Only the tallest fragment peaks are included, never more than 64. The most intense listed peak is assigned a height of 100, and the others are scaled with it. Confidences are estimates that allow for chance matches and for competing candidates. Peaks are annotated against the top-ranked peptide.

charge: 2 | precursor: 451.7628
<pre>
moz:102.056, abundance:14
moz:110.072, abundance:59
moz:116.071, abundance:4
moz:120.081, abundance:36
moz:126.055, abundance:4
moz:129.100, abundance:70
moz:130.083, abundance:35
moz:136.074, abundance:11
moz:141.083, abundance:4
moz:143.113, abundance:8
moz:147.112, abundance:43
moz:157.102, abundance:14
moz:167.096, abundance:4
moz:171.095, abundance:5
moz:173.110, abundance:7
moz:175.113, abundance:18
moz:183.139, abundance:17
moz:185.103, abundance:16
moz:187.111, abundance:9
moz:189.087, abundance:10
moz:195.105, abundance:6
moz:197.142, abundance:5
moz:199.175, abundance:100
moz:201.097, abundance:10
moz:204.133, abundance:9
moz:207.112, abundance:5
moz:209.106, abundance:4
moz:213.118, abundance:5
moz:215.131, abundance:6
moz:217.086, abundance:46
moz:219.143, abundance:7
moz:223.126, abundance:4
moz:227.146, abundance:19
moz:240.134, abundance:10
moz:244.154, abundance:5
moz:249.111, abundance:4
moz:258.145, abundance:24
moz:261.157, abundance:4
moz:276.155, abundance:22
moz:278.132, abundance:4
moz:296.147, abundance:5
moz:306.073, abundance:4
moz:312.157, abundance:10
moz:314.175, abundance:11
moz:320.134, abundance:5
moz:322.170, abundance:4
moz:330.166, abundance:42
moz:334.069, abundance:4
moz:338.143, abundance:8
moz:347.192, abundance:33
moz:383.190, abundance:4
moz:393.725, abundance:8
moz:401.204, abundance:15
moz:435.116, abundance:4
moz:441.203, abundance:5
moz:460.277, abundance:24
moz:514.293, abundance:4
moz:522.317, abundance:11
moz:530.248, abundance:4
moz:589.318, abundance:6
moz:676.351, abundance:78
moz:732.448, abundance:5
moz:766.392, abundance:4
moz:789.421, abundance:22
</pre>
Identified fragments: 147.112 y1 +K; 276.155 y2 +E; 347.192 y3 +A; 460.277 y4 +L; 589.318 y5 +E; 676.351 y6 +S; 258.145 y2-H2O; 330.166 y3-NH3; 401.204 internal SELA; 102.056 Imm-E
Best match: LISELAEK
Conf.: 0.99
Measured neutral mass: 901.511 Da
Residues whose order the peaks leave open: none

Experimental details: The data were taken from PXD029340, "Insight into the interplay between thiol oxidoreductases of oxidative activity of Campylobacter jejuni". The biological source of the sample is Campylobacter jejuni subsp. jejuni 81116. The study characterises the oxidative Dsb disulfide-bond system of Campylobacter jejuni, combining structural and biochemical work on two monomeric DsbA proteins. Comparative proteomics of periplasmic extracts compared wild-type cells with a double mutant lacking DsbA1 and C8J_1298, with three biological replicates each, to identify Dsb substrates. Experimental condition: strain: 81116; genome: CP000814; material: cells; extract: periplasmic proteins (osmotic shock, TCA precipitation); medium: BHI with 5% fetal bovine serum; time: 16-18 h; setting: microaerobic, 37 °C. Proteins were subjected to digestion with trypsin. For these measurements the instrument was Q Exactive.